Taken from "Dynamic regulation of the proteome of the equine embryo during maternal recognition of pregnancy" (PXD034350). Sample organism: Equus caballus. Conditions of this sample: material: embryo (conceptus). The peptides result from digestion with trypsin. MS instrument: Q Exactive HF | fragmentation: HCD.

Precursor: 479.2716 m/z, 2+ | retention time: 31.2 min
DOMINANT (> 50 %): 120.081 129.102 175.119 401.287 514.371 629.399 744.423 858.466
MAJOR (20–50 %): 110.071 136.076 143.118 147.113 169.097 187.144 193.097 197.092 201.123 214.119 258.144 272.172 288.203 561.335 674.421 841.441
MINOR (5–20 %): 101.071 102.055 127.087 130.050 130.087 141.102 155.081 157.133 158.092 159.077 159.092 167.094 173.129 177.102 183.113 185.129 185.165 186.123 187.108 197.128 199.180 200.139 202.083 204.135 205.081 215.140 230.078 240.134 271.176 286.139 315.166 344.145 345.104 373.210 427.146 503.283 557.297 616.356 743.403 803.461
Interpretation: VNDDIIIR
Assignment confidence: 0.99
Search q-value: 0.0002; From protein: Plastin 1 (PLS1, F7C0E6); Residues: 525-532
Ion assignments: y6 = 744.42 | y7 = 858.47 | y4 = 514.37 | y1 = 175.12 | y3 = 401.29 | y5 = 629.40 | y7-NH3 = 841.44 | y2 = 288.20 | b2 = 214.12 | b2-NH3 = 197.09 | a2 = 186.12 | y1-NH3 = 158.09 | y2-NH3 = 271.18 | b4-NH3 = 427.15 | internal NDD = 345.10 | internal DDI = 344.15